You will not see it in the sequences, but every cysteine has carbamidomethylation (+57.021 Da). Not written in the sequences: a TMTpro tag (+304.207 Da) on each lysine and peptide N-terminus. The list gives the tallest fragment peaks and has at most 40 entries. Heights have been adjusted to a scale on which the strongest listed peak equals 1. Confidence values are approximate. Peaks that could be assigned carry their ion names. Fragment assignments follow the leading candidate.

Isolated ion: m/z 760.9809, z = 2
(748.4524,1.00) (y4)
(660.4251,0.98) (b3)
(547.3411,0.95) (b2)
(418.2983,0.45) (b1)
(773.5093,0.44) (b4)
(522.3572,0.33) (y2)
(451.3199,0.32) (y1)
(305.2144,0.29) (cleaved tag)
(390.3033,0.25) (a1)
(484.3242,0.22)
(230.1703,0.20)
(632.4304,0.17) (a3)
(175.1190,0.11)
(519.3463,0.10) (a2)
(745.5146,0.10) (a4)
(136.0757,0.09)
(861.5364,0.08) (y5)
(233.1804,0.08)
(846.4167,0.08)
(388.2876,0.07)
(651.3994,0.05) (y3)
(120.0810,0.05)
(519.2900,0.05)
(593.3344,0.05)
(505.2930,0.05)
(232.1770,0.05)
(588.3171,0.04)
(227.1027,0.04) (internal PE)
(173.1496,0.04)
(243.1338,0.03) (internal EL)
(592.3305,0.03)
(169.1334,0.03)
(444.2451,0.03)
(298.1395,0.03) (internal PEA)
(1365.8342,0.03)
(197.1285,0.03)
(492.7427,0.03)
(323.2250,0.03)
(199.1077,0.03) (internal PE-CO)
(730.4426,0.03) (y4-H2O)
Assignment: LELIPEAK
ID confidence: 99%
Modifications: only the fixed ones; Chemical formula: C58[13C]14H123N11[15N]4O19; Monoisotopic mass: 1519.9471 Da; Backbone bonds with an ion: 7 of 7; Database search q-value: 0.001; From protein: Volume-regulated anion channel subunit LRRC8D (Lrrc8d, Q5U308); Position in protein: 497-504; Species: Rattus norvegicus

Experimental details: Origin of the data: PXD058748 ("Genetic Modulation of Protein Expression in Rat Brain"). Taxon: Rattus norvegicus. Sample conditions: material: whole brain. Digestion of the proteins employed trypsin. The measurements used Orbitrap Fusion as the mass spectrometer and HCD for fragmentation.